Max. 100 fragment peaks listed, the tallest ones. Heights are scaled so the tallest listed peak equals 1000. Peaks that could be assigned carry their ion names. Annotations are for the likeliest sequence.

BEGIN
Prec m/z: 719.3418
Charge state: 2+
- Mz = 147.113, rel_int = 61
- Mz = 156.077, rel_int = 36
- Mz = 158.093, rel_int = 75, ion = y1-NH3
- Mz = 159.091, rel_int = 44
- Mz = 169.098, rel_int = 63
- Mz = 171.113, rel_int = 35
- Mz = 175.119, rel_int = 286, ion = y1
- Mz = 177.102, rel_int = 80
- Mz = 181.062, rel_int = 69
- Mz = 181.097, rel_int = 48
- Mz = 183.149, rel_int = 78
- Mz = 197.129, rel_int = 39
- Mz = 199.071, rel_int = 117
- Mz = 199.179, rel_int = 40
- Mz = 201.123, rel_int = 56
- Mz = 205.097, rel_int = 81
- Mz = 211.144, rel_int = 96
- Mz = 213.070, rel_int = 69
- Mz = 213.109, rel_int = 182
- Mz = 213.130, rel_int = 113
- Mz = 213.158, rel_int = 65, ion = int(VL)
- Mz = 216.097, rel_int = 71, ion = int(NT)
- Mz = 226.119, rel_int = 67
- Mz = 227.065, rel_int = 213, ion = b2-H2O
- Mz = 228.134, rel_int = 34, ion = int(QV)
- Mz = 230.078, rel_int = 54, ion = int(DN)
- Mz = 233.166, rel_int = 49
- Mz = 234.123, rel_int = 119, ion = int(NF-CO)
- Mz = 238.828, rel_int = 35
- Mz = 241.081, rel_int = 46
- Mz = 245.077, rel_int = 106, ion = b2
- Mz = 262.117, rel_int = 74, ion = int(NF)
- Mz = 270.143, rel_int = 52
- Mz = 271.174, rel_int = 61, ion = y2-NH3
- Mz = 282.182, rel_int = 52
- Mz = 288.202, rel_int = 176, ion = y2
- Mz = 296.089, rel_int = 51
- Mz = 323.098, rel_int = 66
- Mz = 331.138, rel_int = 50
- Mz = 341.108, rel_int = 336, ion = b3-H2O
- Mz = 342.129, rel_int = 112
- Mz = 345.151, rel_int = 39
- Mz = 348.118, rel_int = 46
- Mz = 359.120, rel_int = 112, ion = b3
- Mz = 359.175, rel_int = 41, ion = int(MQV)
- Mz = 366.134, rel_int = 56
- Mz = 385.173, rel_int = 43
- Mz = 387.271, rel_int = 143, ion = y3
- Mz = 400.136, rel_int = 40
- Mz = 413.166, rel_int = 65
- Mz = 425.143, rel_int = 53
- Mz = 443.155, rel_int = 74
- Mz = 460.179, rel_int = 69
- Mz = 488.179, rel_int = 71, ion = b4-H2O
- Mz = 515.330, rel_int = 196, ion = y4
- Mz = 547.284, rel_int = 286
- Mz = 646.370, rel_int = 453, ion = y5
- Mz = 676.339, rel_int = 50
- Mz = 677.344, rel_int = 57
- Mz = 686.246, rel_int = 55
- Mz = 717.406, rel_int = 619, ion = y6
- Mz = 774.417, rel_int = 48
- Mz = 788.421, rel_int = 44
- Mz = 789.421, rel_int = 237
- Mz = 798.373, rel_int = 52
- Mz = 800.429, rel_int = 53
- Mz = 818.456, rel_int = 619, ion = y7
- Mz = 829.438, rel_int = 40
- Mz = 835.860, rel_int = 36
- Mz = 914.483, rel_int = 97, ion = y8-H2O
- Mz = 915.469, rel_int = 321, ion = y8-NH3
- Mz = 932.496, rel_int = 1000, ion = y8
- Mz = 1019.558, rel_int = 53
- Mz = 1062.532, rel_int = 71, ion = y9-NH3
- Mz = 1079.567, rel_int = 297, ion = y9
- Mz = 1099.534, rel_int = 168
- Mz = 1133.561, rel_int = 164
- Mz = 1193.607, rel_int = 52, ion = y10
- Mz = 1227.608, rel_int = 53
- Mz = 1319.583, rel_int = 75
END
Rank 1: EDNFNTAMQVLR - 0.99
Theoretical neutral mass: 1436.6718 Da
Error: -1.9 ppm
Matched intensity: 60%
Cleavages seen: 10 of 11
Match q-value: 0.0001
Source protein: Exosome RNA helicase MTR4 (MTREX, P42285)
Taxon: Homo sapiens
Precursor neutral mass: 1436.669 Da

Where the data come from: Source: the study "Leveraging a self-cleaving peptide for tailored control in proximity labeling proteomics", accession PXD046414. The sample was prepared from Homo sapiens. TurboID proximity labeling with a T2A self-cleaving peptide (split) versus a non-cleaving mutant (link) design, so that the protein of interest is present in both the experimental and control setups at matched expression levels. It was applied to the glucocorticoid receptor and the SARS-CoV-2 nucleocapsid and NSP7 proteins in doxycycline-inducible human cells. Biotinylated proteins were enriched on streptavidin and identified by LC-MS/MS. Sample details: material: cells; extract: streptavidin pull-down of biotinylated proteins. Proteolysis was carried out with trypsin. The spectra were recorded on Q Exactive HF. The peak lists were processed by MaxQuant, which moves fragments of known charge to their 1+ m/z.